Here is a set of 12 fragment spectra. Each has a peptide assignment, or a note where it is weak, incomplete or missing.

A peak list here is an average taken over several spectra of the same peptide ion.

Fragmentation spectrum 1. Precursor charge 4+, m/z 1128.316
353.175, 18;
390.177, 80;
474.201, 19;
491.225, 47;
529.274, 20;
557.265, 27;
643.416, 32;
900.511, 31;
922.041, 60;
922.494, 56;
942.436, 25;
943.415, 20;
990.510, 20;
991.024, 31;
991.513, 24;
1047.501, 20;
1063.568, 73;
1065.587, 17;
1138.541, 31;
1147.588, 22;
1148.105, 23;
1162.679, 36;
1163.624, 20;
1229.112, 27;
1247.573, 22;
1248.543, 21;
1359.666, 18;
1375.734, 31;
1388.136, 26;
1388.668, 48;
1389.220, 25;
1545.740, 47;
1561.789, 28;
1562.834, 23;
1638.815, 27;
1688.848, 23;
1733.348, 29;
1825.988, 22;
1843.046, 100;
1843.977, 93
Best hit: NQFTPTTAWSTSVGSGIGNFYSNLHPALADNVVYAADRAGLVK (90%)
Matched peaks: b3 390.177 | b4-NH3 474.201 | b4 491.225 | internal-PTTAW 557.265 | y6 643.416 | y9 900.511 | y18²⁺ 922.041 | y19²⁺ 990.510 | y19²⁺+i 991.024 | y19²⁺+2i 991.513 | b9 1047.501 | y10 1063.568 | y22²⁺ 1147.588 | y22²⁺+i 1148.105 | y11 1162.679 | y23²⁺ 1229.112 | y25²⁺ 1359.666 | y13 1375.734 | y15 1561.789 | y33²⁺ 1688.848 | y18-NH3 1825.988 | y18 1843.046

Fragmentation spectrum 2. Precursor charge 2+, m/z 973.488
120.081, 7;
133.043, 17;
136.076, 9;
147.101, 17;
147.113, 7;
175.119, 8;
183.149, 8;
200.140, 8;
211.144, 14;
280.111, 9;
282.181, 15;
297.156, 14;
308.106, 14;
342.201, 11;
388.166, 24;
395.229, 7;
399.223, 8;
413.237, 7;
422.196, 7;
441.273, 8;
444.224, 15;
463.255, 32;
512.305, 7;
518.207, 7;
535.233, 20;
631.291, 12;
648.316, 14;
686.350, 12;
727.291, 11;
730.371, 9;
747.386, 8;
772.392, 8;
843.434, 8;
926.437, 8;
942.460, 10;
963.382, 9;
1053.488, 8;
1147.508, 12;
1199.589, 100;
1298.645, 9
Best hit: NLC(+57.02)FLVPGEDAEQVVQK (90%)
Matched peaks: imm F 120.081 | imm C(cam) 133.043 | y1 147.113 | a2 200.140 | internal-C(+57.02)F-CO 280.111 | internal-C(+57.02)F 308.106 | b3 388.166 | b4-NH3 518.207 | b4 535.233 | b5-NH3 631.291 | b5 648.316 | b6 747.386 | y11 1199.589 | y12 1298.645

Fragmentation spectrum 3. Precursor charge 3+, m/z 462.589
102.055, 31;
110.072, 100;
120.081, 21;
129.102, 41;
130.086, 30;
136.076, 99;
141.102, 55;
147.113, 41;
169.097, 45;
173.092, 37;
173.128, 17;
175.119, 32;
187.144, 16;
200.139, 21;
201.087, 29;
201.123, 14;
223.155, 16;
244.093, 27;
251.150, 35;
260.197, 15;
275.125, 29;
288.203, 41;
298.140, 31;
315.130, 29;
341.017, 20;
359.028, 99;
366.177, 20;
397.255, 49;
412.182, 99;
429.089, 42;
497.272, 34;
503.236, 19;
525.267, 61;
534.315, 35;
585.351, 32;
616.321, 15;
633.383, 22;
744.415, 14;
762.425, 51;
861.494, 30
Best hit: PAENIVEVHHLK (99%)
Matched peaks: imm E 102.055 | imm H 110.072 | y1-H2O 129.102 | y1-NH3 130.086 | a2 141.102 | y1 147.113 | b2 169.097 | internal-AE-CO 173.092 | internal-AE 201.087 | internal-HL-CO 223.155 | internal-EN 244.093 | internal-HL 251.150 | y2 260.197 | internal-HH 275.125 | b3 298.140 | internal-AEN 315.130 | internal-EVH 366.177 | y3 397.255 | b4 412.182 | a5 497.272 | internal-EVHH 503.236 | b5 525.267 | y4 534.315 | y5 633.383 | y6-H2O 744.415 | y6 762.425 | y7 861.494

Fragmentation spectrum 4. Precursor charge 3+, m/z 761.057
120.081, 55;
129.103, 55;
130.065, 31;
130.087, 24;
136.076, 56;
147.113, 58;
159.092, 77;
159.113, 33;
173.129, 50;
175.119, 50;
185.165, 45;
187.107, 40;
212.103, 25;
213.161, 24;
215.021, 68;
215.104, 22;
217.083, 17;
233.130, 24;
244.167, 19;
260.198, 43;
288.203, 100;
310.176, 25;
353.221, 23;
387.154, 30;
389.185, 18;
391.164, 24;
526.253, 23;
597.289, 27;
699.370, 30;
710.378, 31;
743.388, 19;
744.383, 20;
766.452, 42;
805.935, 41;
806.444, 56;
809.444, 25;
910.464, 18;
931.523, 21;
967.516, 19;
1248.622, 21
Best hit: N(+0.98)KGDVAIGATVTDASAVLATDYK (90%)
Matched peaks: y1-H2O 129.103 | y1-NH3 130.087 | imm Y 136.076 | y1 147.113 | y2 310.176 | y4 526.253 | y5 597.289 | b7 699.370 | y6 710.378 | y7 809.444 | b10-H2O 910.464 | y9 967.516

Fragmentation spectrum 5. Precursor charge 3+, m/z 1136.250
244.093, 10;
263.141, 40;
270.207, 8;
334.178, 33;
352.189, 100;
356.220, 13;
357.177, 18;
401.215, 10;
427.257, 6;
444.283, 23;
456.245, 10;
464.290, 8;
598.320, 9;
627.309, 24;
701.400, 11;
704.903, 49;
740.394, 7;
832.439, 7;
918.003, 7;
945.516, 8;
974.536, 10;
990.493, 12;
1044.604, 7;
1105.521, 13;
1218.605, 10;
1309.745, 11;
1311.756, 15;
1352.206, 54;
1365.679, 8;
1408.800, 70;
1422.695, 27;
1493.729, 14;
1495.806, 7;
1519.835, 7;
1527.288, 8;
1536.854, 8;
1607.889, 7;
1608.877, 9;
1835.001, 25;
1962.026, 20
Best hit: NELVAAMGEENQTLN(+0.98)LAAQPPAVVLMAGLQGAGK (45%); or NELVAAMGEEN(+0.98)QTLNLAAQPPAVVLMAGLQGAGK (45%)
Same sequence; the site is what is uncertain.
Matched peaks (first sequence): b2 244.093 | b3 357.177 | b4 456.245 | internal-PPAVV 464.290 | b6 598.320 | y8 701.400 | y15²⁺ 704.903 | y9 832.439 | y10 945.516 | y14 1311.756 | y15 1408.800 | y16-NH3 1519.835 | y16 1536.854 | y17 1607.889 | y17+i 1608.877

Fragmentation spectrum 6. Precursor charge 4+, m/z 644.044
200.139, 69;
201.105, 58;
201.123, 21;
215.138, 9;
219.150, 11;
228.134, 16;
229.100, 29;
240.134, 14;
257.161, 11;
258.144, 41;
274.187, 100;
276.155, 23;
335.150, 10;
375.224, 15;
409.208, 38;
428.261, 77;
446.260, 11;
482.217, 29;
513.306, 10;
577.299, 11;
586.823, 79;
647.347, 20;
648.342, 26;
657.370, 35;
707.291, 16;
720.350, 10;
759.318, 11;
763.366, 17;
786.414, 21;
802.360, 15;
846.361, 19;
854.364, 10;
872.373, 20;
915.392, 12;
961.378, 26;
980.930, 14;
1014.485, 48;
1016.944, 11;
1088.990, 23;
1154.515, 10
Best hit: PAPMSEAEFRWEHNQDAMAVEK (90%)
Matched peaks: y2-H2O 258.144 | y2 276.155 | y3 375.224 | y4 446.260 | y5 577.299 | y6 648.342 | y7 763.366 | y20³⁺ 802.360 | y18²⁺ 1088.990 | y19²⁺ 1154.515

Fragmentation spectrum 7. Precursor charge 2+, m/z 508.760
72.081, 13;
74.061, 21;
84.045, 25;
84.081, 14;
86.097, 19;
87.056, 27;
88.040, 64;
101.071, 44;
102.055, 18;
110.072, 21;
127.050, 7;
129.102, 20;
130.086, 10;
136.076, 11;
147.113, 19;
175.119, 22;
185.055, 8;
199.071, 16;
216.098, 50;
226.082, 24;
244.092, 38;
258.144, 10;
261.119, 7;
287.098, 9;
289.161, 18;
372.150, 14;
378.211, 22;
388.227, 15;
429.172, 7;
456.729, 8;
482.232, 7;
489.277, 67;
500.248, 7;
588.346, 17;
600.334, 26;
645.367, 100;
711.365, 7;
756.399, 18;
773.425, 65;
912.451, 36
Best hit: NEQGVTVNR (99%)
Matched peaks: imm V 72.081 | imm T 74.061 | imm E-H2O 84.045 | a1 87.056 | imm Q 101.071 | imm E 102.055 | y1 175.119 | a2 216.098 | b2-H2O 226.082 | b2 244.092 | internal-GVT 258.144 | y2 289.161 | b3 372.150 | y7-H2O²⁺ 378.211 | y3 388.227 | b4 429.172 | y4 489.277 | precursor-NH3²⁺ 500.248 | y5 588.346 | y6 645.367 | y7-NH3 756.399 | y7 773.425

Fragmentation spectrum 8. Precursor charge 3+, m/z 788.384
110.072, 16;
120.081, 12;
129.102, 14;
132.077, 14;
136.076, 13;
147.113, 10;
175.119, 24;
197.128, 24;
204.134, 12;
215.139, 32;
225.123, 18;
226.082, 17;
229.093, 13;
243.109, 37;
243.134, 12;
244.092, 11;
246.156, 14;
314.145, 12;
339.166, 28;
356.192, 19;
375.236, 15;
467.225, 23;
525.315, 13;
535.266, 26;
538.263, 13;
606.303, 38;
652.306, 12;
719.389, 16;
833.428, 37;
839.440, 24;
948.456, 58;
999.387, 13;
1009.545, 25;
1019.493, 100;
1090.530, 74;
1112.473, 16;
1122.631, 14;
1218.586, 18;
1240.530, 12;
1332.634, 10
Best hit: NNEFN(+0.98)HENLQLGINEAHALGK (40%); or NNEFNHEN(+0.98)LQLGINEAHALGK (35%)
Same sequence; the site is what is uncertain.
Matched peaks (first sequence): imm H 110.072 | imm F 120.081 | y1-H2O 129.102 | y1 147.113 | y2 204.134 | b2 229.093 | y5 525.315 | y8 839.440 | y10 1009.545 | y11 1122.631

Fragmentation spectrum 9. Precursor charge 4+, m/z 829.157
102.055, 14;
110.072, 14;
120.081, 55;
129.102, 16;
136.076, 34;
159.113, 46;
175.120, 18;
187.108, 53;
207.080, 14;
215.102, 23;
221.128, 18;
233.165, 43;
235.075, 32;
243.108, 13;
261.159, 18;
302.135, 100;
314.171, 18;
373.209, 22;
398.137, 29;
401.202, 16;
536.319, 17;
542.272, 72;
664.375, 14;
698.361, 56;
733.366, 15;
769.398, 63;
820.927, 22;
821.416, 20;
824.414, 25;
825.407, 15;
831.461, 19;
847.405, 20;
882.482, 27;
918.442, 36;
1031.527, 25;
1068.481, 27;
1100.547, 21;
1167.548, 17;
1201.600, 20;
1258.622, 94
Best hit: M(+15.99)SYVEGLLSSNQKDVLMEEIIANYHANTK (55%); or MSYVEGLLSSNQKDVLM(+15.99)EEIIANYHANTK (5%)
Same sequence; the site is what is uncertain.
Matched peaks (first sequence): imm E 102.055 | imm H 110.072 | y1-H2O 129.102 | imm Y 136.076 | a2 207.080 | b2 235.075 | b3 398.137 | y6 733.366 | y7 847.405 | y8 918.442 | y9 1031.527

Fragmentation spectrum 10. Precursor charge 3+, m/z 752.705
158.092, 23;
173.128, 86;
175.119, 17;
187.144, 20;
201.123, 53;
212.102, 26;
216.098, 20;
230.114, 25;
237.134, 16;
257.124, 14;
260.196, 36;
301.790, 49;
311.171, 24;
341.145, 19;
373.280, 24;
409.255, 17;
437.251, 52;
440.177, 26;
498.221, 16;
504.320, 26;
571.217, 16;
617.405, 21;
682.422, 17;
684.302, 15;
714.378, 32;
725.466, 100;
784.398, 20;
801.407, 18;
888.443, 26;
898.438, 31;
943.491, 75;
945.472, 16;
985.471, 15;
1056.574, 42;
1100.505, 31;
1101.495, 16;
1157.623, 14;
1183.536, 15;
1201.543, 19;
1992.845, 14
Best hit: N(+0.98)APQDVEAILTNTSSPEIAER (35%); or NAPQDVEAILTN(+0.98)TSSPEIAER (25%)
Same sequence; the site is what is uncertain.
Matched peaks (first sequence): y1-NH3 158.092 | y1 175.119 | y6 714.378 | y7-NH3 784.398 | y7 801.407 | y8 888.443

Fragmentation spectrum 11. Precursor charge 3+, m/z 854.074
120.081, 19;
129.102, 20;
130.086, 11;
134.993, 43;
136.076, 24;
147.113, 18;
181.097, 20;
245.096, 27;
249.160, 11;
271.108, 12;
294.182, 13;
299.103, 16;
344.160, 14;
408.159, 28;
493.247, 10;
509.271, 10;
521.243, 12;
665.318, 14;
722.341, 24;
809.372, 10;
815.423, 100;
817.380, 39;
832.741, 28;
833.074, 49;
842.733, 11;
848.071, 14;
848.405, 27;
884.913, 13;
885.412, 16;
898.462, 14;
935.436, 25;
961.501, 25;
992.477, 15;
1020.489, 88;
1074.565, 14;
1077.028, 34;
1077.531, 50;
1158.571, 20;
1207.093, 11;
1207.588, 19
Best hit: M(+15.99)PYIGLTGSYRYEDFELGGTFK (90%)
Matched peaks: imm F 120.081 | y1-H2O 129.102 | y1-NH3 130.086 | imm Y 136.076 | y1 147.113 | b2-CH4SO 181.097 | b2 245.096 | y2 294.182 | b3-CH4SO 344.160 | b3 408.159 | a4 493.247 | y5 509.271 | b4 521.243 | precursor-CH4SO³⁺ 832.741 | precursor-CH4SO³⁺+i 833.074 | precursor-H2O³⁺ 848.071 | precursor-NH3³⁺ 848.405 | y15²⁺ 884.913 | y15²⁺+i 885.412 | y8 898.462 | y16²⁺ 935.436 | y18²⁺ 1020.489 | y19²⁺ 1077.028 | y19²⁺+i 1077.531 | y20²⁺ 1158.571 | y21²⁺ 1207.093 | y21²⁺+i 1207.588

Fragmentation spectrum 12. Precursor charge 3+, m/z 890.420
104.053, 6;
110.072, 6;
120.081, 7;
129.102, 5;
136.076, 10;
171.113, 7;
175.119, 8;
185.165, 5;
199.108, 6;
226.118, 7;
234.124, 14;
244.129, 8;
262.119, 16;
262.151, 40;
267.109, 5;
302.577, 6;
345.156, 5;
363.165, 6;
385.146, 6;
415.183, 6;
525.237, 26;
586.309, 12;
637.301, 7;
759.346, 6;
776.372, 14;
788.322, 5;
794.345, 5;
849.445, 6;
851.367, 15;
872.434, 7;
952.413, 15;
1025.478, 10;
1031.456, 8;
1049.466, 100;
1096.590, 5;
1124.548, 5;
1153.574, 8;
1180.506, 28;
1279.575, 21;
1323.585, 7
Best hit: NFTWNIISNNSVVMPTGGC(+57.02)TVDSR (90%)
Matched peaks: imm M 104.053 | imm F 120.081 | internal-PT-CO 171.113 | y1 175.119 | internal-PT 199.108 | a2 234.124 | b2 262.119 | y2 262.151 | b3-H2O 345.156 | b3 363.165 | y10²⁺ 525.237 | b6-NH3 759.346 | b6 776.372 | y7 794.345 | y8 851.367 | b7-NH3 872.434 | y9 952.413 | y10-H2O 1031.456 | y10 1049.466 | y11 1180.506 | y12 1279.575

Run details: Derived from Escherichia coli. Peptide fragmentation: HCD.